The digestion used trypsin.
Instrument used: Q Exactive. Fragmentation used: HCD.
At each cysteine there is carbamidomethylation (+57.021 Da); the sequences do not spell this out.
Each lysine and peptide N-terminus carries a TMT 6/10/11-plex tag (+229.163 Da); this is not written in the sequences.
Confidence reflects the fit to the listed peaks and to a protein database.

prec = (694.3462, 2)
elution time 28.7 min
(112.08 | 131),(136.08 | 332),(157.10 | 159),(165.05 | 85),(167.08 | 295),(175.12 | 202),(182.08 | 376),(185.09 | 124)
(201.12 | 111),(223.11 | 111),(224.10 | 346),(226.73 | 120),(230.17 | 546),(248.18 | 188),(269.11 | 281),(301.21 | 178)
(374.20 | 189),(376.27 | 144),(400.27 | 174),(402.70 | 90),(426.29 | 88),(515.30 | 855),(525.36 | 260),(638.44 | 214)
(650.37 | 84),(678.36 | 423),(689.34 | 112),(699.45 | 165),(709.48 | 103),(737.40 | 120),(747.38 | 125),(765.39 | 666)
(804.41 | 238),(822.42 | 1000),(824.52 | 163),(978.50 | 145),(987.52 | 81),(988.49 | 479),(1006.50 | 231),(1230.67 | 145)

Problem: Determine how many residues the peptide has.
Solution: 11 amino acid residues.

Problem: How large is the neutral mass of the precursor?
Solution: M = (m/z − 1.00728) × 2 = 1386.678 Da.

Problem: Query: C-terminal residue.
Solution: Tyrosine (Y)

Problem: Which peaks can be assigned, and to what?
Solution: 182.08 [y1 +Y], 269.11 [y2 +S], 301.21 [b1 +A], 400.27 [b2 +V], 515.30 [b3 +D], 678.36 [b4 +Y], 765.39 [b5 +S], 822.42 [b6 +G], 1006.50 [b8 +PS], 747.38 [b5-18], 804.41 [b6-18], 988.49 [b8-18], 650.37 [a4], 737.40 [a5], 978.50 [a8], 157.10 [internal-PS-28], 167.08 [internal-PS-18], 185.09 [internal-PS], 201.12 [internal-SL], 136.08 [Imm-Y], 230.17 [whole tag]

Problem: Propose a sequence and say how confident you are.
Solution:
1. AVDYSGPSLSY, probability 0.99

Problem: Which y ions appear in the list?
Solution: y1 and y2.